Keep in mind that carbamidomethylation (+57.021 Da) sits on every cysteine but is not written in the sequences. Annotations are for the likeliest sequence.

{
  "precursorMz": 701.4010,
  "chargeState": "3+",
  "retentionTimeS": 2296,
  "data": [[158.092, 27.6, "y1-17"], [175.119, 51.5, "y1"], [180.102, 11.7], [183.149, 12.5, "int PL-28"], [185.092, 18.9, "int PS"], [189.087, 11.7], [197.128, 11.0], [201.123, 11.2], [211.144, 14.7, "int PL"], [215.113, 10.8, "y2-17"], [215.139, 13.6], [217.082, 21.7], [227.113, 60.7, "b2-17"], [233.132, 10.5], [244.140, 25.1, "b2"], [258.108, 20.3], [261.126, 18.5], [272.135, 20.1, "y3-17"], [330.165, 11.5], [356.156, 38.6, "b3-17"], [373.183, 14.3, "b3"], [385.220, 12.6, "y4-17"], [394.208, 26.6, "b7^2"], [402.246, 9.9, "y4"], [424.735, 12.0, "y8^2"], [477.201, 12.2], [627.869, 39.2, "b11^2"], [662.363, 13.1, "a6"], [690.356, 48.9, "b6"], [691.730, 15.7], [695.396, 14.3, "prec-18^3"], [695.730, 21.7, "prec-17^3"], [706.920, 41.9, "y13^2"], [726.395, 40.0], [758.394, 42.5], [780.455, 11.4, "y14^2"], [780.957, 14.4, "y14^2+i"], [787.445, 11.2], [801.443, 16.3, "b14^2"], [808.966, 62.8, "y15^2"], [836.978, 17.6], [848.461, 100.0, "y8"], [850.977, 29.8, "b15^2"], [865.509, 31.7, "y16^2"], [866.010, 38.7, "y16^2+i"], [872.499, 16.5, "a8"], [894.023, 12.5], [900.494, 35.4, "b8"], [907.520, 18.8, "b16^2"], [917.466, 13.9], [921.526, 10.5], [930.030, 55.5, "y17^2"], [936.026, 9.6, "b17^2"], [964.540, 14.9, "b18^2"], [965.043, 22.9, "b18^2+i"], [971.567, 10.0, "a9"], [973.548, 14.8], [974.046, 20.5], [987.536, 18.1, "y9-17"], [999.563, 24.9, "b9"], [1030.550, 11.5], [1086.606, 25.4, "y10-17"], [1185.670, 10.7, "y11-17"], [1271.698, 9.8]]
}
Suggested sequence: SREIGFPLVVRPSYVLGGR, very high, 99%
Theoretical neutral mass: 2101.1796 Da | Cleavages seen: 14 of 18 | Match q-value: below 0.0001 | Source protein: Carbamoyl phosphate synthase large chain (carB, B6END0) | Residues: 704-722
Probably mixed in: SELM[Oxidation]IPM[Oxidation]AGLIDKDAELAR, 3+, precursor 702.36. Ions: b2 217.082, b3 330.165, b4 477.201, y8 917.466, y9 1030.550, y12 1271.698

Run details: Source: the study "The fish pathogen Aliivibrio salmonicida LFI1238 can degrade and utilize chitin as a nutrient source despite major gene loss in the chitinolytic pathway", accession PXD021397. Sampled organism(s): Aliivibrio salmonicida LFI1238. Conditions of this sample: strain: LFI1238; medium: minimal medium with 1% beta-chitin as sole carbon source; time: mid-exponential phase. Proteolysis was carried out with trypsin. Recorded with HCD fragmentation (instrument: Q Exactive).